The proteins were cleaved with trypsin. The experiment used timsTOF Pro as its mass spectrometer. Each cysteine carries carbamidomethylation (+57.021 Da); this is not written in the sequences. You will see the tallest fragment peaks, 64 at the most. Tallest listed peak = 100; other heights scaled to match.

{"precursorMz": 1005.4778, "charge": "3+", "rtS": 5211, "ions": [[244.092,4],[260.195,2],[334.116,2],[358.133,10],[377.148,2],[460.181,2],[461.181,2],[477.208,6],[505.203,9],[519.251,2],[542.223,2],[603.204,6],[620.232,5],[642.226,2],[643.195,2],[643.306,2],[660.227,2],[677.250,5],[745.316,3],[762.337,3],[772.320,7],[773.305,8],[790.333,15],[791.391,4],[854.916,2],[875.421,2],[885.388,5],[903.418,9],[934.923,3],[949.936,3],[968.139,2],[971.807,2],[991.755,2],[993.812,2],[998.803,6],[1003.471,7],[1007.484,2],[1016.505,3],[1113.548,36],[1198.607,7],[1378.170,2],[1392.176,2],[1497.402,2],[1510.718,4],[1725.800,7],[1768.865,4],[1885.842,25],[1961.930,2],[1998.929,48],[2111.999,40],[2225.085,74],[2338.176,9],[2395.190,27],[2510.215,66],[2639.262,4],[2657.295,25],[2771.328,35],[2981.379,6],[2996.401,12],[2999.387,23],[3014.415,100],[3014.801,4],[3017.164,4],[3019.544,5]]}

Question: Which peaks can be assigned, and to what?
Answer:
m/z 260.20: y2 +LK
m/z 791.39: y6
m/z 1003.47: y8 +PD
m/z 1510.72: y12
m/z 1725.80: y14 +QS
m/z 1885.84: y15 +C
m/z 1998.93: y16 +I
m/z 2112.00: y17 +L
m/z 2225.09: y18 +I
m/z 2338.18: y19 +I
m/z 2395.19: y20 +G
m/z 2510.22: y21 +D
m/z 2657.30: y22 +F
m/z 2771.33: y23 +N
m/z 244.09: b2 +DQ
m/z 358.13: b3 +N
m/z 505.20: b4 +F
m/z 620.23: b5 +D
m/z 677.25: b6 +G
m/z 790.33: b7 +I
m/z 903.42: b8 +I
m/z 1016.51: b9 +L
m/z 949.94: b16++
m/z 2639.26: y22-H2O
m/z 603.20: b5-NH3
m/z 660.23: b6-NH3
m/z 772.32: b7-H2O
m/z 773.31: b7-NH3
m/z 477.21: a4
m/z 762.34: a7
m/z 875.42: a8
m/z 3014.42: precursor

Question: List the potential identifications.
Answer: DQNFDGIILICQSHEQLPDELECLK
Match confidence: 99%
Other contenders: none found

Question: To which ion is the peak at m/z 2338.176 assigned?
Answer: m/z 2338.176 is identified as y19, representing the last 19 residues (IILICQSHEQLPDELECLK), charge 1+.